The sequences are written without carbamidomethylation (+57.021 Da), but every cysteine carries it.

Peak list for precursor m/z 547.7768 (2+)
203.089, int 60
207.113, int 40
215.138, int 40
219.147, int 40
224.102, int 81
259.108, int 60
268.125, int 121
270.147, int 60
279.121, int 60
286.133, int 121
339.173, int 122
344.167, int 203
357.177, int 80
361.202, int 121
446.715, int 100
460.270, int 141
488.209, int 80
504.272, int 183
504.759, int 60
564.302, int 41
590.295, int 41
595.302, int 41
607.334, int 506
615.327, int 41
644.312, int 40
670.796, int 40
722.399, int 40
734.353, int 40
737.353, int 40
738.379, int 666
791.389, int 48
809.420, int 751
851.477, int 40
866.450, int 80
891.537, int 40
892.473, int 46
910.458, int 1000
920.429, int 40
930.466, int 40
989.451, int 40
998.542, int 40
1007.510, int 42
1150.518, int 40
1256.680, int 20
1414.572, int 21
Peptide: SPTAMFVWR
Posterior probability: 0.99
Mods: none
Precursor mass error: +1.1 ppm
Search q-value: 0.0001
Neutral mass: 1093.539 Da
Order taken from the database: none
Matched peaks: 268.125 (b3-H2O) | 270.147 (internal PTA) | 344.167 (y2-NH3) | 357.177 (b4) | 361.202 (y2) | 460.270 (y3) | 488.209 (b5) | 607.334 (y4) | 734.353 (b7) | 738.379 (y5) | 809.420 (y6) | 910.458 (y7) | 920.429 (b8) | 1007.510 (y8)

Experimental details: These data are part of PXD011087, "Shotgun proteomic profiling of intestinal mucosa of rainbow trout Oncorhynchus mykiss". Source organism: Oncorhynchus mykiss. Enzyme used for proteolysis: trypsin. Spectrometer: TripleTOF 5600.